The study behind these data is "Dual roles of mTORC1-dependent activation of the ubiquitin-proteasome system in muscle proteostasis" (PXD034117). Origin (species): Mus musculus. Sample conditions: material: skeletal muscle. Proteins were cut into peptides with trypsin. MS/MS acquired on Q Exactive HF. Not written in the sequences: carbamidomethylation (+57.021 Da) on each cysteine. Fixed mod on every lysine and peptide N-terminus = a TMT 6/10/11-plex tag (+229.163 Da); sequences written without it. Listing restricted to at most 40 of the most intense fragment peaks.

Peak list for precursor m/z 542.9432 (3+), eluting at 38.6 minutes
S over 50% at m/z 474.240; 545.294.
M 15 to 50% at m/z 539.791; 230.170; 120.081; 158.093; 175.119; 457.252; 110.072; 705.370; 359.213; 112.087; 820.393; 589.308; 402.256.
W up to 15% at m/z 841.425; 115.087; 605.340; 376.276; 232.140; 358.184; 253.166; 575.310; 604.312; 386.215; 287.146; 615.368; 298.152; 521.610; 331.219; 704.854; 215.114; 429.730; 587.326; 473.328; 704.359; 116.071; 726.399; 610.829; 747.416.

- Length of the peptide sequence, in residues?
  A total of 12 residues.

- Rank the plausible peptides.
  1) EDLRDTFAAM[Oxidation]GR, very strong, 99%

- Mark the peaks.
  112.087 is R-NH3 immonium | 120.081 is F immonium | 158.093 is y1-NH3 | 175.119 is y1 | 215.114 is y2-NH3 | 230.170 is intact tag | 232.140 is y2 | 331.219 is a1 | 359.213 is b1 | 386.215 is y4-CH4SO | 429.730 is b5++ | 457.252 is y5-CH4SO | 474.240 is b2 | 521.610 is precursor-CH4SO+++ | 587.326 is b3 | 589.308 is b8++ | 705.370 is y7-CH4SO | 726.399 is b4-NH3 | 820.393 is y8-CH4SO | 841.425 is b5-NH3

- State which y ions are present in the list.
  y1 and y2.

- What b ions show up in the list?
  b1, b2, b3, b5 and b8.

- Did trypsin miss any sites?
  Missed cleavages: 1; C-terminal to R4.